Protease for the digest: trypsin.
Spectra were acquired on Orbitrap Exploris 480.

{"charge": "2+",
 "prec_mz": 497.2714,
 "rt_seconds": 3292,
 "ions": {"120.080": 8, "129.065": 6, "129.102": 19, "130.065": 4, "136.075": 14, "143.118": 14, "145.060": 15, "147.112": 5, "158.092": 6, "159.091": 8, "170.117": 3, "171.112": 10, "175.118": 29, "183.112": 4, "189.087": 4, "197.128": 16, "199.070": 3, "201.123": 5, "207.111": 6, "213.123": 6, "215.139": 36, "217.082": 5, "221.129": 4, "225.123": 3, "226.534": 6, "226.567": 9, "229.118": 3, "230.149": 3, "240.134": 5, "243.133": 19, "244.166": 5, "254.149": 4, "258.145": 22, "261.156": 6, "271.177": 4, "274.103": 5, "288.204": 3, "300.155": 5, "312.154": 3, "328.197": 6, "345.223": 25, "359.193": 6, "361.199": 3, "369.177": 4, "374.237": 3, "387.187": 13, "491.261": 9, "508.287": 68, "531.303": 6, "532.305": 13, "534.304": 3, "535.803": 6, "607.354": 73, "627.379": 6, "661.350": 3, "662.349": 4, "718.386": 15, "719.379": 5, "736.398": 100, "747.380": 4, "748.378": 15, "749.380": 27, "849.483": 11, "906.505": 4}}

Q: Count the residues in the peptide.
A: It has 9 residues.

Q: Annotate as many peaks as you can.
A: 136.075 [Imm-Y], 143.118 [int GL-CO], 145.060 [b2], 158.092 [y1-NH3], 171.112 [int GL], 175.118 [y1], 201.123 [int EV-CO], 215.139 [int LE-CO], 225.123 [int LE-H2O], 229.118 [int EV], 230.149 [a3], 240.134 [b3-H2O], 243.133 [int LE], 258.145 [b3], 271.177 [y2-NH3], 288.204 [y2], 300.155 [int GLE], 328.197 [y3-NH3], 345.223 [y3], 359.193 [a4], 369.177 [b4-H2O], 387.187 [b4], 491.261 [y4-NH3], 508.287 [y4], 607.354 [y5], 718.386 [y6-H2O], 736.398 [y6], 849.483 [y7], 906.505 [y8]

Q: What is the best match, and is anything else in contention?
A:
1. SGLEVYGIR, probability 99%

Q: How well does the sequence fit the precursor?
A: m/z (calc) = 497.2718; error = -0.9 ppm.